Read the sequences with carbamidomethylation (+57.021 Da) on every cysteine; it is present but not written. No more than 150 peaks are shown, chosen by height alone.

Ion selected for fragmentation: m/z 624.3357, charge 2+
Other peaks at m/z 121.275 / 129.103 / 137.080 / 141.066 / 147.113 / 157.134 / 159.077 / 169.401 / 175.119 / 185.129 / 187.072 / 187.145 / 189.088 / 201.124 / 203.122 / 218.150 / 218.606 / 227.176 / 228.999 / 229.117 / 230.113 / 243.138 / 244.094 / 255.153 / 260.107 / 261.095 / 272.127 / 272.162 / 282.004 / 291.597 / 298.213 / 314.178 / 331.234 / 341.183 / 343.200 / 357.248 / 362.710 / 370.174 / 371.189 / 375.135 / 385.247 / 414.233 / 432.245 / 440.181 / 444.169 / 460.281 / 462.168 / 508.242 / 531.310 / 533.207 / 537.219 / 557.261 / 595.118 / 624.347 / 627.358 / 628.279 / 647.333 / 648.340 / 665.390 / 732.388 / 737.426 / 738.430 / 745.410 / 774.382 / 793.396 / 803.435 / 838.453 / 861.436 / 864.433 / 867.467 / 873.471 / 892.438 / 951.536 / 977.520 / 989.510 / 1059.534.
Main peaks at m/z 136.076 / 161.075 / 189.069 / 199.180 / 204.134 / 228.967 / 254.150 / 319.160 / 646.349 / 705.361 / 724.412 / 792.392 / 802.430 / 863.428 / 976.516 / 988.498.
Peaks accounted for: {"129.103": "y1-H2O", "141.066": "b2-H2O", "147.113": "y1", "159.077": "b2", "201.124": "y2-NH3", "218.150": "y2", "254.150": "b3-H2O", "255.153": "b3-H2O 13C", "272.162": "b3", "298.213": "int(IIA)", "331.234": "y3", "357.248": "a4", "375.135": "int(GGME)", "385.247": "b4", "460.281": "y4", "648.340": "y6", "705.361": "y7", "774.382": "y8-H2O", "792.392": "y8", "793.396": "y8 13C", "863.428": "y9", "864.433": "y9 13C", "976.516": "y10", "977.520": "y10 13C"}
Proposed sequence: GTIIASGGMELAK (confident)
Modified residues: none
Formula: C53H94N14O18S
Calculated monoisotopic mass: 1246.6591 Da
Error: -1.8 ppm
Backbone bonds with an ion: 10 of 12
Stretches of unproven order: G1-T2, G8-M9

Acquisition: The sample: organism: Metallosphaera javensis; material: whole cells; treatment: none (host monoculture). Digestion was done with trypsin. Fragment spectra were generated by HCD and measured on Orbitrap Exploris 480.